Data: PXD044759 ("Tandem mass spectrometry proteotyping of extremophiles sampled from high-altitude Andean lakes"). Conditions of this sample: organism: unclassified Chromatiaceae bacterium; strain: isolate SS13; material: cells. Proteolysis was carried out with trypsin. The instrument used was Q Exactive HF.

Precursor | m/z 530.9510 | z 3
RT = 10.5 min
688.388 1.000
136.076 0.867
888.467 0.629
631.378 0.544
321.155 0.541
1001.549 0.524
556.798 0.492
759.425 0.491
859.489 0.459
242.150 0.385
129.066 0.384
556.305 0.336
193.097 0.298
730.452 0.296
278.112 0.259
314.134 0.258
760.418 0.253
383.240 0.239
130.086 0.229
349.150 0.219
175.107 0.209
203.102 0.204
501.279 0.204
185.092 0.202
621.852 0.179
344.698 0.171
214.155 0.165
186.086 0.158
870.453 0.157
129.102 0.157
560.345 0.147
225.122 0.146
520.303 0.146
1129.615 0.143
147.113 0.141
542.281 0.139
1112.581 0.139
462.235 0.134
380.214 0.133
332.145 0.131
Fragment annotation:
b2: 129.07
y1-H2O: 129.10
y1-NH3: 130.09
Y immonium: 136.08
y1: 147.11
b3: 186.09
int IQ-CO: 214.16
int IQ: 242.15
int GGY: 278.11
a4: 321.16
y6²⁺: 344.70
b4: 349.15
y7²⁺: 380.21
y3: 383.24
b5: 462.24
y9²⁺: 501.28
y4: 520.30
int PAHHV: 542.28
y10-H2O²⁺: 556.31
y10-NH3²⁺: 556.80
y11²⁺: 621.85
y6: 688.39
y7: 759.43
y8-H2O: 870.45
y8: 888.47
y9: 1001.55
y10-NH3: 1112.58
y10: 1129.62
Ranking:
1. AGGYIQIEAPAHHVK, almost certain, 99%
PTMs: none; Calculated monoisotopic mass: 1589.8314 Da; Precursor error: -0.2 ppm; Bond coverage: 11 of 14; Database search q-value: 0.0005; Residues the ladder does not order: A1-G2, P10-A11, H13-V14